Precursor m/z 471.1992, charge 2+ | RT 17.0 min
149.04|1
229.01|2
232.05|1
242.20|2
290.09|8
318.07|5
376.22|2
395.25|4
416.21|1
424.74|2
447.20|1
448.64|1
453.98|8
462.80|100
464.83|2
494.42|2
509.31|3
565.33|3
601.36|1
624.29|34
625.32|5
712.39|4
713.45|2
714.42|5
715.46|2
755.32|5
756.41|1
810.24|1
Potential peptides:
  WMDNYGR (99%)
PTMs: none
Calculated monoisotopic mass: 940.3861 Da
Precursor error: -2.4 ppm
Share of listed intensity explained: 31%
Backbone bonds with an ion: 4 of 6
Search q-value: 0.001
Neutral mass: 940.384 Da
Residues whose order the peaks leave open: Y5-R7
Matched peaks:
- 290.09: a2+
- 318.07: b2+
- 395.25: y3+
- 509.31: y4+
- 624.29: y5+
- 625.32: y5+ iso1
- 755.32: y6+
- 756.41: y6+ iso1

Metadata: Taxon: Doryteuthis pealeii. Chromatophore cells lysed in sample buffer and separated by SDS-PAGE; lanes cut into bands, reduced, alkylated and digested in gel with trypsin. Nano-LC on a PepMap C18 column, LTQ Orbitrap XL, data-dependent CID MS/MS in the ion trap. The sample: extract: SDS-PAGE in-gel tryptic digest. The digest was prepared with trypsin. Fragmented by CID. MS2 resolution: low (0.5 m/z tolerance).